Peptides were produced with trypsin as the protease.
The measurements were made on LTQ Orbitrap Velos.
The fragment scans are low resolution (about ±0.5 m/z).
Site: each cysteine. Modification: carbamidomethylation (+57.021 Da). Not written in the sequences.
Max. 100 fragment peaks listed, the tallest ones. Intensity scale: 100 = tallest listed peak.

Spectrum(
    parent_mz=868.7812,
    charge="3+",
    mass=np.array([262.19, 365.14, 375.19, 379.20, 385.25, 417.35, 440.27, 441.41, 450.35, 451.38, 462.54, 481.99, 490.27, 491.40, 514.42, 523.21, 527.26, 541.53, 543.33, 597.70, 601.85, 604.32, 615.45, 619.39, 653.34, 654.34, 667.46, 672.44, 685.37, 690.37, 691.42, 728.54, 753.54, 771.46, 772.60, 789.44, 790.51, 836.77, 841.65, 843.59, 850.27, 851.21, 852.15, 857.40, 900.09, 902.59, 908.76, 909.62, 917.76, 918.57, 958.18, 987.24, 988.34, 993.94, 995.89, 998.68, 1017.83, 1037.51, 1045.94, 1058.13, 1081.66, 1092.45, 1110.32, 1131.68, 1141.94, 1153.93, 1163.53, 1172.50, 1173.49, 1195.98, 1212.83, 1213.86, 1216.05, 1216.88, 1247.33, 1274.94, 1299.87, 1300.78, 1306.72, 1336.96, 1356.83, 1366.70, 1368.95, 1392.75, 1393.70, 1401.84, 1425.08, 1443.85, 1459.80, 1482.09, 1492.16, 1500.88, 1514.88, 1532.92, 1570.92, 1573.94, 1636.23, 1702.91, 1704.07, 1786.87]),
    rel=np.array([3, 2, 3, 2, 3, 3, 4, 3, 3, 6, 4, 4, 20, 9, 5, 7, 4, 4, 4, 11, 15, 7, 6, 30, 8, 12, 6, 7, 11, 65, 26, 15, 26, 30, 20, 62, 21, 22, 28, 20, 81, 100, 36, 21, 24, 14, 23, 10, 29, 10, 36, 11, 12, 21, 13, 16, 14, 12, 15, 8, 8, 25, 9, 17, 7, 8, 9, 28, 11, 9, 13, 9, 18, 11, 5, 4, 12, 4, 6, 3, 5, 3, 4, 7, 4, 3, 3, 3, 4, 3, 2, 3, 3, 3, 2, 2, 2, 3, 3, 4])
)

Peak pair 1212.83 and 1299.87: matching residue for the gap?
The residue mass of serine (S) is 87.03, which matches the gap of 87.04.

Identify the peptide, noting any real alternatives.
#1 LEASLTGVNLTLSSSNDIVAEDLSR | almost certain, 99%

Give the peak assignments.
690.37 = y6 | 789.44 = y7 | 958.18 = b19++ | 619.39 = y5 | 771.46 = b8 | 917.76 = y17++ | 1172.50 = b23++ or y23-H2O++ | 753.54 = y14++ or b8-H2O | 691.42 = y6 iso1 | 908.76 = b18++ or y17-H2O++ | 993.94 = b20++ | 790.51 = y7 iso1 | 490.27 = y4 | 1216.05 = b24++ | 1131.68 = y10 | 998.68 = b10 | 728.54 = b15-H2O++ | 1045.94 = y20++ | 902.59 = y8 | 1212.83 = b12 | 995.89 = y19++ | 654.34 = b7-H2O | 1299.87 = b13 | 1037.51 = y20-NH3++ or y20-H2O++ | 685.37 = b14-H2O++ or b14-NH3++ | 1213.86 = b12 iso1 | 491.40 = y4 iso1 | 1081.66 = b11-H2O | 1058.13 = b21++ | 653.34 = y12++ | 1392.75 = y13 | 615.45 = b6 | 514.42 = b5 | 1393.70 = y13 iso1 | 1300.78 = b13 iso1 | 262.19 = y2 | 375.19 = y3 | 1704.07 = b17 iso1 | 1702.91 = b17

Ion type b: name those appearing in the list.
b5, b6, b8, b10, b12, b13, b17, b19, b20, b21 and b24.

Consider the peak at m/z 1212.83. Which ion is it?
The peak at m/z 1212.83 is the ion b12, which here means the first 12 residues (LEASLTGVNLTL), charge 1+.

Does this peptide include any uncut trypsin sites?
None present.

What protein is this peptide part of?
CBM20 domain-containing protein (POPTR_002G234500, A0A2K2BNC1, Populus trichocarpa), residues 791 to 815 (shared; other genes: 2).